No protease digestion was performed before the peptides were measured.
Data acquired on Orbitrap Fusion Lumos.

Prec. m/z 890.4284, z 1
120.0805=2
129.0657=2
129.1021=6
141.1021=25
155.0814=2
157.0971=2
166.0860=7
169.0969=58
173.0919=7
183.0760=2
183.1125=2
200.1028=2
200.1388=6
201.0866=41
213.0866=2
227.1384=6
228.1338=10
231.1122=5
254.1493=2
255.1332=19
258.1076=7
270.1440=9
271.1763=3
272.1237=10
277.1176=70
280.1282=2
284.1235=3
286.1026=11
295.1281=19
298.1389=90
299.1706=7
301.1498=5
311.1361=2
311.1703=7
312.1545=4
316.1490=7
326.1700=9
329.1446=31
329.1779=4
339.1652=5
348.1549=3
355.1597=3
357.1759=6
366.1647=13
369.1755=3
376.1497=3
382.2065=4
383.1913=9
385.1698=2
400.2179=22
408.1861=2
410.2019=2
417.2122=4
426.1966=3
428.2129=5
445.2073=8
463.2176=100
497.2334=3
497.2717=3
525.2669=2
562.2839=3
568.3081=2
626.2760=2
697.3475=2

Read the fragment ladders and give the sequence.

Precursor neutral mass is 889.421 Da (m/z 890.4284, charge state 1+).

y-ion ladder, read starting at the C-terminus, from H2O plus a proton (19.018):
y1 166.0860: +147.0682 = F
y2 295.1281: +129.0421 = E
y3 366.1647: +71.0366 = A
y4 463.2176: +97.0529 = P
y5 562.2839: +99.0663 = V
Gap between the last y ion and the whole peptide (MH+): 328.14 = residues not identified by this step

b series (read from the N-terminus; start 1.007, a proton):
b2 201.0866: +200.0793 = a gap consistent with A + E, or C + P
b3 272.1237: +71.0371 = A
b4 329.1446: +57.0209 = G
b5 428.2129: +99.0683 = V
b6 525.2669: +97.0540 = P
From the last b ion up to MH+ less water: 347.15 = residues not identified by this step

That gives (200.0793 Da)AGVPAEF; these steps do not settle the rest.

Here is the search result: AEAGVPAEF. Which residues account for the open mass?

Gap 200.0793 -> AE (200.080)
Total: 889.418 Da calculated, 889.421 Da from the precursor.

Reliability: 0.99
Ions assigned:
463.2176 → y4
298.1389 → internal PAE
277.1176 → y2-H2O
201.0866 → b2
329.1446 → b4
400.2179 → a5
295.1281 → y2
366.1647 → y3
228.1338 → internal AGV
272.1237 → b3
445.2073 → y4-H2O
173.0919 → a2
258.1076 → internal EAG
166.0860 → y1
357.1759 → internal EAGV
428.2129 → b5
301.1498 → a4
497.2717 → a6
562.2839 → y5
348.1549 → y3-H2O
311.1361 → b4-H2O
410.2019 → b5-H2O
525.2669 → b6
254.1493 → internal GVP
280.1282 → internal PAE-H2O
120.0805 → imm F